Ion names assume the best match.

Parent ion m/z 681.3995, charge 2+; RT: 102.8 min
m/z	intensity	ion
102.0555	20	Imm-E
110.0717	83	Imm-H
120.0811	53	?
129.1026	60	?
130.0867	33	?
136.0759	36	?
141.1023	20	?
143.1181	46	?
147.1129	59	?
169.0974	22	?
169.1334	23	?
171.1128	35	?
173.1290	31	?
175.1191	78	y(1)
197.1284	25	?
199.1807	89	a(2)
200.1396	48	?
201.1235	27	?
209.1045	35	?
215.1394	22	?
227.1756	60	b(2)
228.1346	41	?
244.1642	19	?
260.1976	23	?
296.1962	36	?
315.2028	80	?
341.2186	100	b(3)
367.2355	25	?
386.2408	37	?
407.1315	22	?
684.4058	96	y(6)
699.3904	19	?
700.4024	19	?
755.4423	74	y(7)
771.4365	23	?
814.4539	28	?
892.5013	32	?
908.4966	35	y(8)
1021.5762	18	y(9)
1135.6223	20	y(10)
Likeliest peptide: LINLH[Oxidation]APAEVLR
P(correct): 65%
Competing matches: LINLHAP[Oxidation]AEVLR 5%; none of these 30%
Positional isomers that this scan does not fully resolve.

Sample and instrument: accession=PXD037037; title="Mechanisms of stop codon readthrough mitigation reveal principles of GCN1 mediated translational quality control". Organisms in this study: Caenorhabditis elegans and Homo sapiens. Cleaved with trypsin. Run on Q Exactive HF, fragmented with HCD.